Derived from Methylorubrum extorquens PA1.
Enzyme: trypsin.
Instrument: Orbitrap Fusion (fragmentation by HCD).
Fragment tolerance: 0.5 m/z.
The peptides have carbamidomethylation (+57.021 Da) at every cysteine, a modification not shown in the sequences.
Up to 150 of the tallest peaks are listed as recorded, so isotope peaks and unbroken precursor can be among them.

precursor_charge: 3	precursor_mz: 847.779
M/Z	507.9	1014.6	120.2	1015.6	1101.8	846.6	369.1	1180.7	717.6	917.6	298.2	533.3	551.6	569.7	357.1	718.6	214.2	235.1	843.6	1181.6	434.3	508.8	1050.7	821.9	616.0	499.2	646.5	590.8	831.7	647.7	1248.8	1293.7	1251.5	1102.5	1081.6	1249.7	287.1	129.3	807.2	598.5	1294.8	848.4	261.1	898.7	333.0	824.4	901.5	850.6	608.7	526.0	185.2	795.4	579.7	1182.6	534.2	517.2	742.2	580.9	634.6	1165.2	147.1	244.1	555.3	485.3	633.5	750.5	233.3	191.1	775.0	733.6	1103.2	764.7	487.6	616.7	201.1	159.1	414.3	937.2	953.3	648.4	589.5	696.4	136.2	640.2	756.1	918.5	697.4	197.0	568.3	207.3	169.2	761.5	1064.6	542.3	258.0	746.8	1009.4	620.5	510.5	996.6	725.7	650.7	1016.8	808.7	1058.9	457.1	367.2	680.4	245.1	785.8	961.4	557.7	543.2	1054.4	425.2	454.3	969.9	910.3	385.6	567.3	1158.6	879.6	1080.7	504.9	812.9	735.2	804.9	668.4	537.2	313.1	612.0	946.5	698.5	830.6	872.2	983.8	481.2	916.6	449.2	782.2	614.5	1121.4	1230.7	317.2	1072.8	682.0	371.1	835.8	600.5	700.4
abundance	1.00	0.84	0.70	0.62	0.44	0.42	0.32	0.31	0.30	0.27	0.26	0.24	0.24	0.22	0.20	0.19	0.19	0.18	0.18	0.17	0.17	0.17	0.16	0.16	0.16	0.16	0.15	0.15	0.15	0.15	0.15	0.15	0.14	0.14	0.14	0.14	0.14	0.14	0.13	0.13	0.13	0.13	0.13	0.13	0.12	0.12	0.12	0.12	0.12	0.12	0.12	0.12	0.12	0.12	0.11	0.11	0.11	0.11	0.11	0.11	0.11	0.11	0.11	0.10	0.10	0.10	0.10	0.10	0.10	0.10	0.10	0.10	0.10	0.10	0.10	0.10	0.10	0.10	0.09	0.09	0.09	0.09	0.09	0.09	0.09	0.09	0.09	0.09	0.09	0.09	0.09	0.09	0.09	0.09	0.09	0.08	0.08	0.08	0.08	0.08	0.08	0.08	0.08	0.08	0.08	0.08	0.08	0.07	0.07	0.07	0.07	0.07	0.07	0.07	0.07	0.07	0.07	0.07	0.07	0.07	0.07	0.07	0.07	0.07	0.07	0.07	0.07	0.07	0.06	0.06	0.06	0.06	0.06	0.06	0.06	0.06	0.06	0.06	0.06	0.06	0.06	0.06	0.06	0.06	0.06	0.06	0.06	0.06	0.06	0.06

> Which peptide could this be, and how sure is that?
VNGDFYKIDGALFSPAEAIVTSVK (prob. 99%)

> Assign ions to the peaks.
507.9	y10++
1014.6	y10
120.2	F immonium
1015.6	y10 13C
1101.8	y11
1180.7	b11
717.6	y7
917.6	y9
533.3	b5 or y5
551.6	y11++
214.2	b2
1181.6	b11 13C
434.3	y4
646.5	y6
590.8	b11++
1248.8	y12
1293.7	b12
1081.6	a10
1249.7	y12 13C
1294.8	b12 13C
824.4	b7
555.3	b10++
764.7	b14++
696.4	b6
136.2	Y immonium
918.5	y9 13C
668.4	a6
1230.7	y12-H2O

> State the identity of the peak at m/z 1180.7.
At m/z 1180.7: b11, corresponding to the first 11 residues (VNGDFYKIDGA), charge 1+.

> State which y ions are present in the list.
y4, y6, y7, y9, y10, y11 and y12.

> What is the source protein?
Methenyltetrahydromethanopterin cyclohydrolase (mch, A0A1P8QVI0), residues 280 to 303.

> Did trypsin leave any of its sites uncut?
The number of missed sites is 1: after K7.